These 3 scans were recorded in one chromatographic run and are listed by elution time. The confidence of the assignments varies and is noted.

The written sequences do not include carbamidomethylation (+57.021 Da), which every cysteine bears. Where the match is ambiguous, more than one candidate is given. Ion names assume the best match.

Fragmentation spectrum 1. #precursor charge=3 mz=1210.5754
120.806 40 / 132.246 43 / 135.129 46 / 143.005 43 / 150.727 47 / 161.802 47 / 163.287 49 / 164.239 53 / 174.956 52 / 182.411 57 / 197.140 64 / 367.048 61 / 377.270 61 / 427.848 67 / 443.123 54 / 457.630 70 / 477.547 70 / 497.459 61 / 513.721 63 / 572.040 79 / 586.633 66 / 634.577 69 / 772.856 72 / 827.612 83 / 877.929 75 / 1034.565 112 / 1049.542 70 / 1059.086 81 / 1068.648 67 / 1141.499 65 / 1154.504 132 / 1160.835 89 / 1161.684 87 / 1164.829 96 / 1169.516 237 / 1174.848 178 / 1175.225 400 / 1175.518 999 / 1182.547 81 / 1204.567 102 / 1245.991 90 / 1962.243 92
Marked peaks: nothing assigned
Best match: none found

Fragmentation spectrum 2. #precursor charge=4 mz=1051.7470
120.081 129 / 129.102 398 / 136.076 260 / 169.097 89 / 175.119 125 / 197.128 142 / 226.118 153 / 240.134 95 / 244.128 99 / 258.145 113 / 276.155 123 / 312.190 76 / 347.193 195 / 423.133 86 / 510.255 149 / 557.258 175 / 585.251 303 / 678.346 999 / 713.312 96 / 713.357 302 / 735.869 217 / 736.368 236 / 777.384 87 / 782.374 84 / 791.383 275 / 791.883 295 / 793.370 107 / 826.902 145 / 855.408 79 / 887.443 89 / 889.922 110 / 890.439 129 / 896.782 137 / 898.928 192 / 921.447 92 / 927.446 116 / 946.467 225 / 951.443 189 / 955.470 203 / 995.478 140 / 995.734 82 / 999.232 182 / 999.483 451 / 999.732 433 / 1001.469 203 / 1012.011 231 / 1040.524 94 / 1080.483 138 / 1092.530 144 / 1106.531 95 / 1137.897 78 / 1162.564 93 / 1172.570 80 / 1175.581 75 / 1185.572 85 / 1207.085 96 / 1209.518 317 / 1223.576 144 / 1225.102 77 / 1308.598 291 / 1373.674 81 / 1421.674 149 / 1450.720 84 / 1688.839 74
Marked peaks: nothing assigned
Best match: no confident match

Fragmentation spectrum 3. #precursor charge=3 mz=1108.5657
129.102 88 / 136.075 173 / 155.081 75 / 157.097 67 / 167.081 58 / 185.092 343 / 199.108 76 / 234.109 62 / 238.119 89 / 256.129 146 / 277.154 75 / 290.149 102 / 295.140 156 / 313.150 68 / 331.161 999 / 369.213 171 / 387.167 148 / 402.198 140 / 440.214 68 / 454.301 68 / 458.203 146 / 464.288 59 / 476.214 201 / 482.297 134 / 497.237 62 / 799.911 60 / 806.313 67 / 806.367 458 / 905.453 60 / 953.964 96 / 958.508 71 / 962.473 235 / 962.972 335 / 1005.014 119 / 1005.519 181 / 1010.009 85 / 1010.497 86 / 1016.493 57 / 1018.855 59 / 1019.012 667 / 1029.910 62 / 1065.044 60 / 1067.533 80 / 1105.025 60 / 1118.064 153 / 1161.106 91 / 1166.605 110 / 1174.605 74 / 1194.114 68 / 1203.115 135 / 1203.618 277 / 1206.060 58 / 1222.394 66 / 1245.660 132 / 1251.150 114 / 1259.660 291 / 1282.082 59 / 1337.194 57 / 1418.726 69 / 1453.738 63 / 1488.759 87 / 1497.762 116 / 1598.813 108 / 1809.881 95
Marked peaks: {"1166.605": "y20^2+", "440.214": "b7^2+", "962.473": "b16^2+", "1019.012": "b17^2+ +I", "129.102": "y1-H2O", "953.964": "b16-NH3^2+", "1010.009": "b17-H2O^2+", "1010.497": "b17-NH3^2+", "962.972": "b16^2+ isotope"}
Best match: KHFAEHELTAQCIMKVIWSM[Oxidation]VLSHLNGK 30%

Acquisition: The specimen is from Escherichia coli. Escherichia coli K12 cells were grown with the photo-reactive amino acid photo-leucine and UV crosslinked in vivo; the membrane fraction was digested and crosslinked peptides enriched by strong cation exchange and size-exclusion chromatography. The crosslinks serve as distance restraints for AlphaLink, a modified AlphaFold2 that integrates experimental contacts into structure prediction. Sample conditions: run type: fraction series; strain: K12; material: cells; treatment: photo-leucine labelling and in-cell UV crosslinking; dose: 0.75 mM photo-leucine; time: 22 h growth; medium: M9 minimal medium with 0.2% glucose; extract: membrane fraction, crosslinked peptides enriched by SCX and SEC; fraction: SCX20_SEC6. Digestion: trypsin. For these measurements the instrument was Orbitrap Fusion Lumos.